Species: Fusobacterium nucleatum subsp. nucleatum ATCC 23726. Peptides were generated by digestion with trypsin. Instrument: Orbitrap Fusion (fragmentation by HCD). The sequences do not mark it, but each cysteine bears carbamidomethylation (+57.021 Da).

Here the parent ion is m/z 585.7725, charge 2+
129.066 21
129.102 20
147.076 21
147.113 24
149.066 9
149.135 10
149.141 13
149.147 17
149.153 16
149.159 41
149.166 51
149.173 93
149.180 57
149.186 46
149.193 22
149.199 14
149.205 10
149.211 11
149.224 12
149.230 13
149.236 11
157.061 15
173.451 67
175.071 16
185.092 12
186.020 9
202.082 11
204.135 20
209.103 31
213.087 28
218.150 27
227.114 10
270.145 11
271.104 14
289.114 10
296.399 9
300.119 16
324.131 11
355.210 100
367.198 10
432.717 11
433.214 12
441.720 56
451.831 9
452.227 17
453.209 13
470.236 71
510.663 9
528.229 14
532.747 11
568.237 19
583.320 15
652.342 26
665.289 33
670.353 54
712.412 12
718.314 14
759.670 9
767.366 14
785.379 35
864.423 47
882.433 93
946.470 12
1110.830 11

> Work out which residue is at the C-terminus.
The residue is lysine (K).

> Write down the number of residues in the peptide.
Its length is 11 residues.

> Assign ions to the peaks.
147.113 [y(1)] | 218.150 [y(2)] | 355.210 [y(3)] | 470.236 [y(4)] | 583.320 [y(5)] | 670.353 [y(6)] | 785.379 [y(7)] | 882.433 [y(8)] | 441.720 [y(8)(2+)] | 175.071 [b(2)] | 289.114 [b(3)] | 129.102 [y(1)-H2O] | 452.227 [y(4)-H2O] | 453.209 [y(4)-NH3] | 652.342 [y(6)-H2O] | 767.366 [y(7)-H2O] | 864.423 [y(8)-H2O] | 432.717 [y(8)-H2O(2+)] | 157.061 [b(2)-H2O] | 271.104 [b(3)-H2O] | 147.076 [a(2)] | 185.092 [int. PD-CO] | 202.082 [int. SN] | 209.103 [int. HA] | 213.087 [int. PD] | 300.119 [int. PDS] | 324.131 [int. N[Deamidated]HA] | 528.229 [int. PDSLN[Deamidated]] | 665.289 [int. PDSLN[Deamidated]H] | 433.214 [y(8)-H2O(2+) M+1]

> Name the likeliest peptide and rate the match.
1. SSNPDSLN[Deamidated]HAK: high

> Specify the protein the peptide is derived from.
NH(3)-dependent NAD(+) synthetase (nadE, Q8REA7), residues 66 to 76.

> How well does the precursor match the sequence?
Theoretical m/z = 585.7729, thus error = -0.7 ppm.